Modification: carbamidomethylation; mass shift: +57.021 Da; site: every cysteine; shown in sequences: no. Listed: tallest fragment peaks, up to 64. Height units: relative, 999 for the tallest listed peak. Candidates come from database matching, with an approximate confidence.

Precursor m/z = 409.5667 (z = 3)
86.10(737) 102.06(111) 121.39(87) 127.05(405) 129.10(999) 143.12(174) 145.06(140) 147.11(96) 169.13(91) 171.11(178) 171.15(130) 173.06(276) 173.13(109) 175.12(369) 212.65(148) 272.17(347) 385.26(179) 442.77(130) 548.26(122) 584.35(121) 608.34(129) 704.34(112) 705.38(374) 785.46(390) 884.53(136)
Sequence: GDAVVGSIKQPR (good)
Modified residues: none | Formula: C52H91N17O17 | Calculated mass: 1225.6779 Da | Intensity explained: 47% | Bond coverage: 5 of 11 | Observed mass: 1225.678 Da | Residues whose order the peaks leave open: G1-D2, A3-V4, G6-Q10
Fragment ions:
86.10(737)[immonium L/I] 102.06(111)[none] 121.39(87)[none] 127.05(405)[none] 129.10(999)[none] 143.12(174)[int. AV-CO] 145.06(140)[a2] 147.11(96)[none] 169.13(91)[none] 171.11(178)[int. AV] 171.15(130)[none] 173.06(276)[b2] 173.13(109)[none] 175.12(369)[y1] 212.65(148)[none] 272.17(347)[y2] 385.26(179)[none] 442.77(130)[y8^2+] 548.26(122)[none] 584.35(121)[none] 608.34(129)[none] 704.34(112)[none] 705.38(374)[none] 785.46(390)[y7] 884.53(136)[y8]

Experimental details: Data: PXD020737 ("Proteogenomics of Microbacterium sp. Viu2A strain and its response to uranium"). The sample material stems from Microbacterium sp. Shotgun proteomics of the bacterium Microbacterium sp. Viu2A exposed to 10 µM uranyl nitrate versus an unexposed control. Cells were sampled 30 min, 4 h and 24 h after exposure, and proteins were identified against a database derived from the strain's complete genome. Conditions of this sample: strain: Viu2A. Proteins were digested with trypsin. Run on Q Exactive HF.